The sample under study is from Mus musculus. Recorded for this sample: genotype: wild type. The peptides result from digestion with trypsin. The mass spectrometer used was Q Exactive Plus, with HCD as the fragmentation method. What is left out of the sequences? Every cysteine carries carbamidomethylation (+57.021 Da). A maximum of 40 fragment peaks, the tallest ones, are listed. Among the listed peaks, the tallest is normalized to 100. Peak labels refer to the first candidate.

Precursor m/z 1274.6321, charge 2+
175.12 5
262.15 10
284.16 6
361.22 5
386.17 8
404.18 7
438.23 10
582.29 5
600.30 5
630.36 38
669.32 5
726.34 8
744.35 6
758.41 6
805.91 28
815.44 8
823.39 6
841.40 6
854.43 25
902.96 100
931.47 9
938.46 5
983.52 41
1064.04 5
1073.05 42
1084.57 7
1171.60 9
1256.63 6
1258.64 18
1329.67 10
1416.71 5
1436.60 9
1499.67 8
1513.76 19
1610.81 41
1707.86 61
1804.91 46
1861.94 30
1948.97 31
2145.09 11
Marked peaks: 262.15 = y2, 284.16 = internal PVS, 361.22 = y3, 386.17 = b5-H2O, 404.18 = b5, 438.23 = internal PVSGP, 582.29 = b7-H2O, 600.30 = b7, 630.36 = y6, 669.32 = b8-H2O, 726.34 = b9-H2O, 744.35 = b9, 758.41 = y7, 805.91 = y17++, 815.44 = y8, 823.39 = b10-H2O, 841.40 = b10, 854.43 = y18++, 902.96 = y19++, 931.47 = y20++, 938.46 = b11, 983.52 = y10, 1064.04 = y23-H2O++, 1073.05 = y23++, 1084.57 = y11, 1171.60 = y12, 1258.64 = y13, 1329.67 = y14, 1416.71 = y15, 1513.76 = y16, 1610.81 = y17, 1707.86 = y18, 1804.91 = y19, 1861.94 = y20, 1948.97 = y21, 2145.09 = y23
ID: SSGATPVSGPPPPSASSTPAGQPTAVSR
Assignment confidence: 99%
PTMs: none
Molecular formula: C107H174N32O40
Monoisotopic mass: 2547.2565 Da
Precursor error: -2.7 ppm
Share of listed intensity explained: 96%
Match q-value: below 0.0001
Observed mass: 2547.250 Da